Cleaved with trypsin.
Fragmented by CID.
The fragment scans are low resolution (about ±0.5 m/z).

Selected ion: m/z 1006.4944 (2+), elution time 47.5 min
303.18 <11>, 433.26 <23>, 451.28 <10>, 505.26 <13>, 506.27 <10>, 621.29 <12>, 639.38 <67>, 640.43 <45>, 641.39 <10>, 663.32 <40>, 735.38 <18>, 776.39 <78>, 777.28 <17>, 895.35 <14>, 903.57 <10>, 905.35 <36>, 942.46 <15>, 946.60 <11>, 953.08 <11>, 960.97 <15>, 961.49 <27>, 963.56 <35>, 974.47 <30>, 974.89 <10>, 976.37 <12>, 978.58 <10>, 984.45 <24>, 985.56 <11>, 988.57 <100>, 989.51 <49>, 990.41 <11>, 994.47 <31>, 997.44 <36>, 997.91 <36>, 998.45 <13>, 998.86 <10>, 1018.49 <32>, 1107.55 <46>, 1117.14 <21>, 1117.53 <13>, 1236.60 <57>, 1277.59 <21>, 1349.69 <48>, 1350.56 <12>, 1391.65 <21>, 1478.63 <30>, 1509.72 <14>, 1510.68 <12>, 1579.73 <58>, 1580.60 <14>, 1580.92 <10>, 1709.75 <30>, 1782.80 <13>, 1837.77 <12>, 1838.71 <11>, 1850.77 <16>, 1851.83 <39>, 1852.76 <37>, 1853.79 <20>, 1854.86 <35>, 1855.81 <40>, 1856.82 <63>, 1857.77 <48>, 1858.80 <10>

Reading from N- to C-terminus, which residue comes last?
R, that is, arginine.

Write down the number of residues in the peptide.
A total of 14 residues.

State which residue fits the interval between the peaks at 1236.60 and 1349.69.
A difference of 113.09 is observed; it matches leucine or isoleucine (L/I), residue mass 113.08.

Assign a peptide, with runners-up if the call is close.
[TMTpro]-QTSNC[Carbamidomethyl]VLEIC[Carbamidomethyl]AEQR, probability 0.99

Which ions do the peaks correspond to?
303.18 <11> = y2, 433.26 <23> = b1, 451.28 <10> = ?, 505.26 <13> = ?, 506.27 <10> = ?, 621.29 <12> = b3, 639.38 <67> = y10²⁺, 640.43 <45> = ?, 641.39 <10> = ?, 663.32 <40> = y5, 735.38 <18> = b4, 776.39 <78> = y6, 777.28 <17> = y6+i, 895.35 <14> = b5, 903.57 <10> = ?, 905.35 <36> = y7, 942.46 <15> = ?, 946.60 <11> = ?, 953.08 <11> = ?, 960.97 <15> = ?, 961.49 <27> = ?, 963.56 <35> = ?, 974.47 <30> = ?, 974.89 <10> = ?, 976.37 <12> = b6-H2O, 978.58 <10> = ?, 984.45 <24> = ?, 985.56 <11> = ?, 988.57 <100> = ?, 989.51 <49> = ?, 990.41 <11> = ?, 994.47 <31> = b6, 997.44 <36> = ?, 997.91 <36> = precursor-H2O²⁺, 998.45 <13> = ?, 998.86 <10> = ?, 1018.49 <32> = y8, 1107.55 <46> = b7, 1117.14 <21> = ?, 1117.53 <13> = y9, 1236.60 <57> = b8, 1277.59 <21> = y10, 1349.69 <48> = b9, 1350.56 <12> = b9+i, 1391.65 <21> = y11, 1478.63 <30> = y12, 1509.72 <14> = b10, 1510.68 <12> = b10+i, 1579.73 <58> = y13, 1580.60 <14> = y13+i, 1580.92 <10> = ?, 1709.75 <30> = b12, 1782.80 <13> = ?, 1837.77 <12> = b13, 1838.71 <11> = b13+i, 1850.77 <16> = ?, 1851.83 <39> = ?, 1852.76 <37> = ?, 1853.79 <20> = ?, 1854.86 <35> = ?, 1855.81 <40> = ?, 1856.82 <63> = ?, 1857.77 <48> = ?, 1858.80 <10> = ?